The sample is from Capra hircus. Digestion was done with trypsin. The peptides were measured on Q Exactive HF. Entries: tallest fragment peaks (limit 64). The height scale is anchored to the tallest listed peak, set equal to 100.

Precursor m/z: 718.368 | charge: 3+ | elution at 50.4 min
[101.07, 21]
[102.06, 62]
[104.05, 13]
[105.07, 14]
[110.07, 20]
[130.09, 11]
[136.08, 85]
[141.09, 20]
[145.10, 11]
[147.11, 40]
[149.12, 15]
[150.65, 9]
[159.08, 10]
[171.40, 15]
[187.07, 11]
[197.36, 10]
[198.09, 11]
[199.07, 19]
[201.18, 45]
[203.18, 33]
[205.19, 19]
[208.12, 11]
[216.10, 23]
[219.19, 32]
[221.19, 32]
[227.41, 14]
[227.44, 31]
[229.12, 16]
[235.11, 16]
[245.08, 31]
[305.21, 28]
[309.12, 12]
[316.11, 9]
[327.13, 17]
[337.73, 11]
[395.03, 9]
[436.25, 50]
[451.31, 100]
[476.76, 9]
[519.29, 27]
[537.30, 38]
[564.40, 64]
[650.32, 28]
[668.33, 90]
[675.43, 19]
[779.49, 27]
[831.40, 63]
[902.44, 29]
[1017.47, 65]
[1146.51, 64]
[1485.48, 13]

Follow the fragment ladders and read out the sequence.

A precursor at m/z 718.368 with charge 3+ means a neutral mass of 2152.082 Da.

y ladder as read from the C-terminus, with water plus a proton (19.018) as the base:
y1 451.31: +432.29 = K(+304.21)
y2 564.40: +113.09 = L/I
y4 779.49: +215.09 = maybe N + T, or Q + S; order not shown
Interval from the last y ion to the full peptide (MH+): 1373.60 = a gap of unknown composition

The b series goes from the N-terminus, and its starting value is a proton (1.007):
b1 436.25: +435.24 = M with the terminal +304.21
b2 537.30: +101.05 = T
b3 668.33: +131.03 = M
b4 831.40: +163.07 = Y
b5 902.44: +71.04 = A
b6 1017.47: +115.03 = D
b7 1146.51: +129.04 = E

Across the two ladders, b 1146.51 to the complement of y 779.49: 228.10 = maybe D + L/I, or E + V, or M + P, or N + N; order not shown

So far the sequence reads (+304.21)-MTMYADE(228.10 Da)(215.09 Da)LK(+304.21), with masses in place of the unread parts. L = Leu or Ile.

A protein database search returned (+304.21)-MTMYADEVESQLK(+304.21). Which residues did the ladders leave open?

228.10 Da is VE, whose residues add up to 228.111.
215.09 Da is SQ, whose residues add up to 215.091.
The whole peptide comes to 2152.101 Da, against 2152.082 measured.

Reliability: 99%
Assignments: immonium Q 101.07, immonium E 102.06, immonium M 104.05, immonium Y 136.08, int(AD) 187.07, int(EV) 229.12, int(YA) 235.11, int(DE) 245.08, cleaved tag 305.21, int(ADE) 316.11, b1 436.25, y1 451.31, b2-H2O 519.29, b2 537.30, y2 564.40, b3-H2O 650.32, b3 668.33, y3-NH3 675.43, y4 779.49, b4 831.40, b5 902.44, b6 1017.47, b7 1146.51